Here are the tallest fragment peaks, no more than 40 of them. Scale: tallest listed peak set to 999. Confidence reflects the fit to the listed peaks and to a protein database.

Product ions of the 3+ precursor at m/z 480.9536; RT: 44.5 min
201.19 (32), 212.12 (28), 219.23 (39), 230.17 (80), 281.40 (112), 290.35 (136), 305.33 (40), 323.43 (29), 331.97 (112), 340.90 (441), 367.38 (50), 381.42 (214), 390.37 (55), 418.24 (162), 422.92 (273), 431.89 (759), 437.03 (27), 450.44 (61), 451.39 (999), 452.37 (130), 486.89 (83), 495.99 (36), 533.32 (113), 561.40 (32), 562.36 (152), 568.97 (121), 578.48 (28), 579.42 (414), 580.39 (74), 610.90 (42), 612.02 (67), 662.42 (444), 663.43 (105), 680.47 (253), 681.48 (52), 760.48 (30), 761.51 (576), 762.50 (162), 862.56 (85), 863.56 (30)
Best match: [iTRAQ8plex]-IDEVTQK[iTRAQ8plex], almost certain
Mods: an iTRAQ 8-plex tag on the N-terminus and an iTRAQ 8-plex tag on K7; Elemental formula: C49[13C]14H109N15[15N]2O20; Calculated monoisotopic mass: 1439.8445 Da; Mass error: -3.8 ppm; Share of listed intensity explained: 86%; Neutral mass: 1439.839 Da; Order not shown by the fragments: none
Assignments: 451.39 is y1, 579.42 is y2, 290.35 is y2^2+, 680.47 is y3, 340.90 is y3^2+, 418.24 is b1, 533.32 is b2, 662.42 is b3, 761.51 is b4, 862.56 is b5, 431.89 is b5^2+, 495.99 is b6^2+, 561.40 is y2-18, 562.36 is y2-17, 422.92 is b5-18^2+, 486.89 is b6-18^2+, 331.97 is b3^2+ or y3-18^2+, 381.42 is b4^2+ or y4-18^2+, 452.37 is y1 13C, 580.39 is y2 13C, 681.48 is y3 13C, 762.50 is b4 13C, 863.56 is b5 13C

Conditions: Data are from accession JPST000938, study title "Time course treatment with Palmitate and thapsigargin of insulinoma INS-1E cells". Origin (species): Rattus rattus. Conditions of this sample: material: INS-1E insulinoma cells; strain: INS-1E. Cleavage enzyme: trypsin. Peptides were fragmented with CID and the spectra were recorded on LTQ Orbitrap Velos. Fragment masses are of low resolution, good to about 0.5 m/z.